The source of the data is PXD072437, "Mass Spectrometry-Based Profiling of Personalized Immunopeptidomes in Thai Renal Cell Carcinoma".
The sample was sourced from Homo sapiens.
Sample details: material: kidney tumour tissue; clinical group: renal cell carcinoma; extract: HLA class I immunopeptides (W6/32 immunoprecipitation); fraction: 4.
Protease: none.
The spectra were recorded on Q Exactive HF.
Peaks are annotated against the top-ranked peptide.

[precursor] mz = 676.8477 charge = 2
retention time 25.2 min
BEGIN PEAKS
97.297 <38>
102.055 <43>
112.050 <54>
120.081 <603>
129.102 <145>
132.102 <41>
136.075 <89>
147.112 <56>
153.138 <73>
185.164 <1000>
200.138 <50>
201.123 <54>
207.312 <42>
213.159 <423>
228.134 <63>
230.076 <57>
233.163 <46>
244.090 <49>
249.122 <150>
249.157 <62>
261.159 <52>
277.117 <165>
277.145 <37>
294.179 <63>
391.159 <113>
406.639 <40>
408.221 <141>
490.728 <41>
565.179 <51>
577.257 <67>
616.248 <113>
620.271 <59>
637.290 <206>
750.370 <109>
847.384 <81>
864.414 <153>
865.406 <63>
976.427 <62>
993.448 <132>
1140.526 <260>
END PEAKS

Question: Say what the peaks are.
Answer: 147.112 = y1, 294.179 = y2, 408.221 = y3, 637.290 = y5, 750.370 = y6, 864.414 = y7, 993.448 = y8, 1140.526 = y9, 213.159 = b2, 129.102 = y1-H2O, 620.271 = y5-NH3, 847.384 = y7-NH3, 976.427 = y8-NH3, 185.164 = a2, 200.138 = int NI-CO, 228.134 = int NI, 230.076 = int ND, 233.163 = int IF-CO, 244.090 = int EN, 249.122 = int FE-CO, 261.159 = int IF, 277.117 = int FE, 391.159 = int FEN, 102.055 = E immonium, 120.081 = F immonium

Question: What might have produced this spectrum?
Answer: VIFENINDNFK
Conf.: confident

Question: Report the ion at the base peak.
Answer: The peak at m/z 185.164 comes from a2, that is, the first 2 residues (VI), charge 1+, minus CO.